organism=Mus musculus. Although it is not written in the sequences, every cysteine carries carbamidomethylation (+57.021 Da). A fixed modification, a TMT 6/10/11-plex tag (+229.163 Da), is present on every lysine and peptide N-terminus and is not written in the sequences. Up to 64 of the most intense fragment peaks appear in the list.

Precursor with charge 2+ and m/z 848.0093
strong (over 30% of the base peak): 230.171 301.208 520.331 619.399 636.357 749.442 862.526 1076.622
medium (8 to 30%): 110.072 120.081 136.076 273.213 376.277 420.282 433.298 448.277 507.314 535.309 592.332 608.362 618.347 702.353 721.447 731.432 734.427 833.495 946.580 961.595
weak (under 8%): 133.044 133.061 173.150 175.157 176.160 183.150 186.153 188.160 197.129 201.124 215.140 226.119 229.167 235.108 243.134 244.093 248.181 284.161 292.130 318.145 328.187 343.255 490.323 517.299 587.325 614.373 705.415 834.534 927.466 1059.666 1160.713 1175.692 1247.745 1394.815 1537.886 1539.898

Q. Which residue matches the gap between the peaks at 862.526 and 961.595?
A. They sit 99.069 apart, and that matches valine (V) (residue mass 99.068).

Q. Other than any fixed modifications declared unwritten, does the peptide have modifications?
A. The answer is yes: deamidation on N8.

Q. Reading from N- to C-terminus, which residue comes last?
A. Residue: lysine (K).

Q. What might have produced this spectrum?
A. AFSTLLVN(deam)VSGK, firm

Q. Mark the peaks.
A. {"376.28": "y1", "433.30": "y2", "520.33": "y3", "619.40": "y4", "734.43": "y5", "833.50": "y6", "946.58": "y7", "1059.67": "y8", "1160.71": "y9", "1247.75": "y10", "1394.82": "y11", "301.21": "b1", "448.28": "b2", "535.31": "b3", "636.36": "b4", "749.44": "b5", "862.53": "b6", "961.60": "b7", "1076.62": "b8", "1175.69": "b9", "517.30": "b3-H2O", "618.35": "b4-H2O", "731.43": "b5-H2O", "273.21": "a1", "420.28": "a2", "507.31": "a3", "608.36": "a4", "721.45": "a5", "834.53": "a6", "197.13": "internal TL-H2O", "215.14": "internal TL", "235.11": "internal FS", "328.19": "internal LVN(deam)", "120.08": "immonium F", "230.17": "whole tag"}